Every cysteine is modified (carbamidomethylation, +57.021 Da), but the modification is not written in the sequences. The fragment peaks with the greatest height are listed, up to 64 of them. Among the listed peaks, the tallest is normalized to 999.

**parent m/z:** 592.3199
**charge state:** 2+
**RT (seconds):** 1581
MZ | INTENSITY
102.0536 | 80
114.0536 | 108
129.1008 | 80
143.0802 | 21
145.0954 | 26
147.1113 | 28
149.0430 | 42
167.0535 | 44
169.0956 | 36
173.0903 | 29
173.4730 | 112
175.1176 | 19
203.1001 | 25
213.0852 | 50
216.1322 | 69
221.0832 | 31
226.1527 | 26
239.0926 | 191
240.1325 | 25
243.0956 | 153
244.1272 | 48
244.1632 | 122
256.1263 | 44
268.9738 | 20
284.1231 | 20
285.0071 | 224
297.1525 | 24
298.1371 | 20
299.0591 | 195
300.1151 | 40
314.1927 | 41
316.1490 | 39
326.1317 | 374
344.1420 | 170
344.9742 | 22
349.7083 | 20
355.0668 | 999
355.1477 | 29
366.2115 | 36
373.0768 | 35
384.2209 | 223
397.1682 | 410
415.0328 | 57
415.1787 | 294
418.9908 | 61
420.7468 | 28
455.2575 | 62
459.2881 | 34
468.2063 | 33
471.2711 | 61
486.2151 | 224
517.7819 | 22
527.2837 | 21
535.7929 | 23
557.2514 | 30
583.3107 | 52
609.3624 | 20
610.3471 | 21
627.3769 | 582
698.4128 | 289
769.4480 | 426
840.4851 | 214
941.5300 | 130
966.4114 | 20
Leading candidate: (ac)-AETAAAPASKPK [firm, 99%]
Mods: acetylation on the N-terminus
Chemical formula: C51H86N14O18
Calculated monoisotopic mass: 1182.6245 Da
Precursor error: +0.7 ppm
Bonds covered: 9 of 11
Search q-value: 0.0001
Stretches of unproven order: P7-A8, S9-K10
Marked peaks:
627.3769 y6
769.4480 y8
397.1682 b4-H2O
326.1317 b3-H2O
415.1787 b4
698.4128 y7
486.2151 b5
384.2209 internal PASK
840.4851 y9
344.1420 b3
243.0956 b2
941.5300 y10
244.1632 y2
114.0536 b1
102.0536 immonium E
129.1008 y1-H2O
216.1322 internal SK
471.2711 y10(2+)
583.3107 parent-H2O(2+)
244.1272 internal TAA
256.1263 internal PAS
314.1927 y6(2+)
316.1490 a3
169.0956 internal AP
459.2881 y4
468.2063 b5-H2O
557.2514 b6
173.0903 internal TA
147.1113 y1
420.7468 y9(2+)
226.1527 y2-H2O
145.0954 internal TA-CO
240.1325 internal AAP
535.7929 y11(2+)
143.0802 internal AA
610.3471 y6-NH3
349.7083 y7(2+)
609.3624 y6-H2O

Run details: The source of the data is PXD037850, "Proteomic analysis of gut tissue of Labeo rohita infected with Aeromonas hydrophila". Species: Labeo rohita. Sample details: material: intestine tissue; treatment: vehicle (PBS injection); time: 48 hours post infection. Proteolytic enzyme: trypsin. Mass spectrometer: Orbitrap Fusion. Fragmentation method: HCD.